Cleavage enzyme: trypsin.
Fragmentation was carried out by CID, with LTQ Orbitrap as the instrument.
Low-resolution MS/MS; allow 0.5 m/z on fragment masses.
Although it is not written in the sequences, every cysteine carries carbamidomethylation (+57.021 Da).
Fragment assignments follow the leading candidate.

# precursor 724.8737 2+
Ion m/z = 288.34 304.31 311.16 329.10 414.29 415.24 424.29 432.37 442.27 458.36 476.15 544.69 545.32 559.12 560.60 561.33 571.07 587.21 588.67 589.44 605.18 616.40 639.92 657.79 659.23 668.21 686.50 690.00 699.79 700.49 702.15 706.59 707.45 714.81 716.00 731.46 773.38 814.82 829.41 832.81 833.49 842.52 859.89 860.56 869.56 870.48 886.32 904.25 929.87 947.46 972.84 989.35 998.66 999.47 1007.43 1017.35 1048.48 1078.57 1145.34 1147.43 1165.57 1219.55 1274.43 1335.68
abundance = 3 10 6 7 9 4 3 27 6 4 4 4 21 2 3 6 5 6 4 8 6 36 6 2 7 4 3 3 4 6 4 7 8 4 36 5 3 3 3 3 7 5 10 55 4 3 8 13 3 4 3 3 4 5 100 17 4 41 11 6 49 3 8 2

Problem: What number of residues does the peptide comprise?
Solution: Length: 13 residues.

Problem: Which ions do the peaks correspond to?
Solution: y2 at 304.31, y3 at 432.37, y4 at 545.32, y5 at 616.40, y6 at 731.46, y7 at 860.56, y8 at 1007.43, y9 at 1078.57, y10 at 1165.57, y11^2+ at 639.92, y12 at 1335.68, b5 at 442.27, b6 at 589.44, b8 at 833.49, b9 at 904.25, b10 at 1017.35, b11 at 1145.34, y7-H2O at 842.52, b5-H2O at 424.29, b7-H2O at 700.49, b9-H2O at 886.32, b10-H2O at 999.47, a6 at 561.33, a5 or y3-H2O at 414.29, precursor-H2O^2+ at 716.00

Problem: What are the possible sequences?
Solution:
- IGISAFEDALQER, 99%

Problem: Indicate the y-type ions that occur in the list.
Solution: y2, y3, y4, y5, y6, y7, y8, y9, y10, y11 and y12.